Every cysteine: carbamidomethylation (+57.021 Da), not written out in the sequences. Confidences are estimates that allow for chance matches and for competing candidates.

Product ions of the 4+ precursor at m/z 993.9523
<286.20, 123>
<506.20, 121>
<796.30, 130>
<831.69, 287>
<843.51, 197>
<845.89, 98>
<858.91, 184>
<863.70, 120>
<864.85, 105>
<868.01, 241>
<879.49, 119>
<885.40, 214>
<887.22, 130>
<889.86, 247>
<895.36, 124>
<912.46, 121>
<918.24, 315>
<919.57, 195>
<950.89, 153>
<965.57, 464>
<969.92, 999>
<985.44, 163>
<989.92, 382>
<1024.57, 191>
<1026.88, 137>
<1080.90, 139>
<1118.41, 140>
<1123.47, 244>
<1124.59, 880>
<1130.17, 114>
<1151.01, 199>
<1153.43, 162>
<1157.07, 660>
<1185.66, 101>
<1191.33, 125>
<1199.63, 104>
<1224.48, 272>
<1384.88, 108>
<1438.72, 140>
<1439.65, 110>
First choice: DSTDSPGSENRAPS(ph)PHVVQENLHSEVVEVCTSSTLK
Reliability: 50%
Runners-up: DSTDSPGS(ph)ENRAPSPHVVQENLHSEVVEVCTSSTLK (10%); DSTDS(ph)PGSENRAPSPHVVQENLHSEVVEVCTSSTLK (10%); anything else (30%)
Fragment ions, assuming the first:
y7: 796.30
y8: 895.36
y9: 1024.57
y10: 1123.47
y13: 1438.72
y22(3+): 831.69
y23(3+): 887.22
y24(3+): 919.57
y30(3+): 1124.59
y32(3+): 1185.66
b5: 506.20
b22(2+): 1199.63
b23(3+): 845.89
b26(3+): 950.89
b28(3+): 1026.88
b3-18: 286.20
a11 or y30-18(3+): 1118.41
precursor-98(4+): 969.92
y13 13C: 1439.65

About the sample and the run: Species listed for the study: Homo sapiens and Human coronavirus OC43. The sample: strain: HEK293; material: cells. Proteins were cut into peptides with trypsin. Acquired on Orbitrap Fusion Lumos with HCD. Fragment m/z values are accurate only to about 0.5.